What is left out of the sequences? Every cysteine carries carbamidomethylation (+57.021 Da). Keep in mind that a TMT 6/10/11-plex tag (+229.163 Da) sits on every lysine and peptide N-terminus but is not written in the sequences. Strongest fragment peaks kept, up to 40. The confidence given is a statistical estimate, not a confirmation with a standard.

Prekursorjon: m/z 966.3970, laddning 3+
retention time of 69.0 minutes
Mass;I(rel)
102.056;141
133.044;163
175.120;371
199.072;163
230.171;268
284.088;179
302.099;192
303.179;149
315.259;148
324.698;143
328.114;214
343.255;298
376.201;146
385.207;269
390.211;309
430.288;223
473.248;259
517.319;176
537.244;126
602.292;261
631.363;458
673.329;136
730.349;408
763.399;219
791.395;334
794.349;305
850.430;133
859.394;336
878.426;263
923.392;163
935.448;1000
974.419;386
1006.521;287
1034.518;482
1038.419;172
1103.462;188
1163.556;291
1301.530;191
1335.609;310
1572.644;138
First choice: LSSNCSGVEGDVT[+79.9663]DEDEGAEM[+15.9949]SQR
Confidence: confident, 99%
Not ruled out: none close
Formula: C106[13C]4H179N31[15N]O53PS2
Monoisotopic mass: 2896.1579 Da
Matched intensity: 88%
Bond coverage: 17 of 23
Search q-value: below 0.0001
Protein: Inactive phospholipase C-like protein 2 (Plcl2, Q8K394)
Protein's organism: Mus musculus
Neutral mass: 2896.169 Da
Labelled peaks: 102.056 imm. E, 133.044 imm. C(cam), 175.120 y1, 230.171 intact tag, 284.088 internal-EGD-H2O, 302.099 internal-EGD, 303.179 y2, 315.259 a1, 343.255 b1, 390.211 y3, 430.288 b2, 473.248 y4-CH4SO, 517.319 b3, 537.244 y4, 602.292 y5-CH4SO, 631.363 b4, 673.329 y6-CH4SO, 730.349 y7-CH4SO, 763.399 a5, 791.395 b5, 794.349 y7, 850.430 a6, 859.394 y8-CH4SO, 878.426 b6, 923.392 y8, 935.448 b7, 974.419 y9-CH4SO, 1006.521 a8, 1034.518 b8, 1038.419 y9, 1103.462 y10-CH4SO, 1163.556 b9, 1335.609 b11

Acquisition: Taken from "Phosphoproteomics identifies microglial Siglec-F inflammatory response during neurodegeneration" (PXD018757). The sample is from Mus musculus. Conditions of this sample: method: TMT labelled, phosphopeptide enrichment, LC-MS/MS. The peptides result from digestion with trypsin. Fragmentation was done with HCD.